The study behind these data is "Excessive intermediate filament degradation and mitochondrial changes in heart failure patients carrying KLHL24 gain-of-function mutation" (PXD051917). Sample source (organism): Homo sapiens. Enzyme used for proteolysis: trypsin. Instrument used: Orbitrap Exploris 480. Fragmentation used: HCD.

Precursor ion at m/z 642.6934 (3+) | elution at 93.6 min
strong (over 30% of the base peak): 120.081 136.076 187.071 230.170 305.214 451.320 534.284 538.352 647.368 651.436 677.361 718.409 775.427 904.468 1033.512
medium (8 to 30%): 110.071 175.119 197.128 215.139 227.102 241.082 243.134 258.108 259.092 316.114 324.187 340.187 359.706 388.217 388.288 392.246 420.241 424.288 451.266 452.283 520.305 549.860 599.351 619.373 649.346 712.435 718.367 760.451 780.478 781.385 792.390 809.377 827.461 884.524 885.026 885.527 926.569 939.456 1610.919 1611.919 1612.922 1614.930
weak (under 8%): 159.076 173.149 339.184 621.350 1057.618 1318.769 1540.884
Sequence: [TMTpro]-DNIAGEELELSK[TMTpro], 99%
Modifications: a TMTpro tag on the N-terminus and a TMTpro tag on K12
Monoisotopic mass: 1925.0603 Da
Error: -1.0 ppm
Cleavages seen: 11 of 11
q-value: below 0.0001
Annotation: 258.108 AGE internal | 305.214 whole tag | 316.114 GEE internal | 392.246 a1 | 420.241 b1 | 451.320 y1 | 534.284 b2 | 538.352 y2 | 619.373 a3 | 647.368 b3 | 651.436 y3 | 718.409 b4 | 775.427 b5 | 780.478 y4 | 904.468 b6 | 1033.512 b7